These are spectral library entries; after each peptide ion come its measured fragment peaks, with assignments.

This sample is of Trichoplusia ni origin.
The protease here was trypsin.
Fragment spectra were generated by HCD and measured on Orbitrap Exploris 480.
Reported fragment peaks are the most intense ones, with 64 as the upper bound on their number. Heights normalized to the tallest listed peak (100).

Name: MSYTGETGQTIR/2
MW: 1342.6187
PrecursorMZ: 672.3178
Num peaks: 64
129.10 5
130.09 2
136.08 100 imm Y
146.06 8
147.11 3
157.13 3
159.08 2 int(TG)
159.11 3
175.12 9 y1
178.09 3
181.06 2
185.13 4
191.09 13 a2
192.10 4
201.07 4 b2-H2O
214.16 3
216.10 8
219.08 12 b2
223.11 20 int(SY-CO)
234.15 10
237.12 8 int(YT-CO)
242.15 3
251.10 9 int(SY)
265.12 9 int(YT)
272.16 3
287.14 2 int(TGQ)
288.12 2 int(TGE)
334.14 3 int(SYT-H2O)
349.17 8
352.15 3 int(SYT)
361.15 9
364.13 13 b3-H2O
379.16 6
382.15 3 b3
389.25 4 y3
390.16 3
462.26 4
537.78 3
538.28 4
574.34 12 y5
576.30 4
597.80 3 y11-H2O++
618.28 2
663.33 8
675.38 29 y6
717.36 7
750.37 17
786.41 3 y7-H2O
804.42 12 y7
833.40 4
841.39 3
843.43 4 y8-H2O
851.42 40
861.45 69 y8
918.47 3
944.49 4 y9-H2O
946.49 3
962.50 56 y9
972.48 5
1075.53 3
1125.56 21 y10
1179.59 3
1194.58 3 y11-H2O
1212.59 16 y11
Confidence: 0.99

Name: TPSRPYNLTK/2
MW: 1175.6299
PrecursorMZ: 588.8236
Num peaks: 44
129.10 100 y1-H2O
130.09 64 y1-NH3
147.11 91 y1
171.11 14 a2
175.12 30
178.76 12
199.11 24 b2
212.14 13
221.51 9
230.15 20 y2-H2O
248.16 72 y2
344.15 11
359.22 10
361.25 14 y3
398.22 12
408.71 30 b7++
425.73 13
456.74 10
465.25 27 b8++
510.77 12
529.79 27 y9-NH3++
538.30 48 y9++
558.30 18
566.81 53
579.82 23 precursor-H2O++
580.32 35 precursor-NH3++
636.69 21
715.36 15 int(PSRPYN)
718.41 12
735.41 16 y6
772.37 13
815.47 22
816.41 95 b7
857.46 25
884.48 12
886.47 12
901.49 65 a8
929.49 70 b8
978.54 16 y8
986.52 19
1002.54 30 a9
1030.54 47 b9
1048.55 14
1075.60 19 y9
Confidence: 0.99